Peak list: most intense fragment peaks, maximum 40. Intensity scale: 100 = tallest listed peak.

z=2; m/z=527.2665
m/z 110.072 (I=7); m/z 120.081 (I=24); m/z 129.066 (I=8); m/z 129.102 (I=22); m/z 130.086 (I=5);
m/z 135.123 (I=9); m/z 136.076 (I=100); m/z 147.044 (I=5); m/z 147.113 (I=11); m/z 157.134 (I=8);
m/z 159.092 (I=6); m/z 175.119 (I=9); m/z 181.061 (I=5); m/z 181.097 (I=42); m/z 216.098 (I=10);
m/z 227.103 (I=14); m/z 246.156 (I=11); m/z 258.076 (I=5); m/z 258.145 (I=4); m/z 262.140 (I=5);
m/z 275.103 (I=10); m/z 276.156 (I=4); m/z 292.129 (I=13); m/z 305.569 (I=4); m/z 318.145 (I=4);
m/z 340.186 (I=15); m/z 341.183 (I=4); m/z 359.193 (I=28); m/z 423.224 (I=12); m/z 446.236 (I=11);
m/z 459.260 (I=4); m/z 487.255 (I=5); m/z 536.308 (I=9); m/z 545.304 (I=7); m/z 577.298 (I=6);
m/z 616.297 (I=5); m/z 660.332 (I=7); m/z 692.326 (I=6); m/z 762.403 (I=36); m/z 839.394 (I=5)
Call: YQPELFEK, 0.99
Chemical formula: C50H72N10O15; Calculated mass: 1052.5179 Da; Mass error: +0.6 ppm; Intensity explained: 57%; Backbone bonds with an ion: 5 of 7; Source protein: Collagen alpha-3(VI) chain (Col6a3, E9PWQ3); Location: 1903-1910; Protein's organism: Mus musculus; Peptide ends: one end was not made by the enzyme
Explained peaks: 136.076 -> Y immonium, 762.403 -> y6, 120.081 -> F immonium, 129.102 -> y1-H2O, 340.186 -> internal PEL, 227.103 -> internal PE, 292.129 -> b2, 423.224 -> y3, 147.113 -> y1, 275.103 -> b2-NH3, 536.308 -> y4, 616.297 -> internal PELFE, 487.255 -> internal PELF, 130.086 -> y1-NH3, 276.156 -> y2, 258.145 -> y2-H2O

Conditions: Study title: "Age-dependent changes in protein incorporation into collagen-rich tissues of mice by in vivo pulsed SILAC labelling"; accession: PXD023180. The analysed material came from Mus musculus. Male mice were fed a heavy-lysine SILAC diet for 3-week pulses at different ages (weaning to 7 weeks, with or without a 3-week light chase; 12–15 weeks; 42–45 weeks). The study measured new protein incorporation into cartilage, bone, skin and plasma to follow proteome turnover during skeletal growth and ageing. Recorded for this sample: treatment: pulsed SILAC heavy lysine diet. Digestion of the proteins employed trypsin. The fragments were produced by HCD.